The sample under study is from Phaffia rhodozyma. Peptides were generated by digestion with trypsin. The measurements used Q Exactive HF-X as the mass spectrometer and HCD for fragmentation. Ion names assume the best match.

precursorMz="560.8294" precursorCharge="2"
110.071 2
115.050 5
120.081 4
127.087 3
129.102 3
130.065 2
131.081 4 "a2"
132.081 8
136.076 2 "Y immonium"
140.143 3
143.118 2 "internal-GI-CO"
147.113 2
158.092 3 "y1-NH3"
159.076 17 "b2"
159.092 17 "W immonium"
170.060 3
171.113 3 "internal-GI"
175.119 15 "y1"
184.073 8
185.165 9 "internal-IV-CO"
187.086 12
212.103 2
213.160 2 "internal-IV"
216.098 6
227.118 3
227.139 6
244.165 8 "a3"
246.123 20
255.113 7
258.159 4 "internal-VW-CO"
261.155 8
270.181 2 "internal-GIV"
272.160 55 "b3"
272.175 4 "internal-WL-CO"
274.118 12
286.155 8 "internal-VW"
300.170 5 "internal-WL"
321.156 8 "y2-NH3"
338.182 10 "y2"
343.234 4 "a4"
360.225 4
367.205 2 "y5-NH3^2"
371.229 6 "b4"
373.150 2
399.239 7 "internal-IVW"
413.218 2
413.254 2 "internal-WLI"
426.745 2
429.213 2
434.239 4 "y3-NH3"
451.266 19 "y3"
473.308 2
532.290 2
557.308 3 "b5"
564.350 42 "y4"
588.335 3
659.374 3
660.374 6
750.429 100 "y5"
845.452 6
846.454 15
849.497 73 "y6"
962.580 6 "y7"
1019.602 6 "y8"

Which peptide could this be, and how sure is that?
TGIVWLIYR
Conf.: 99%
Likely also present: SWWADLVGGK (2+, m/z 559.79): 147.113 is y1, 261.155 is y3, 274.118 is b2, 360.225 is y4, 473.308 is y5, 588.335 is y6, 659.374 is y7, 845.452 is y8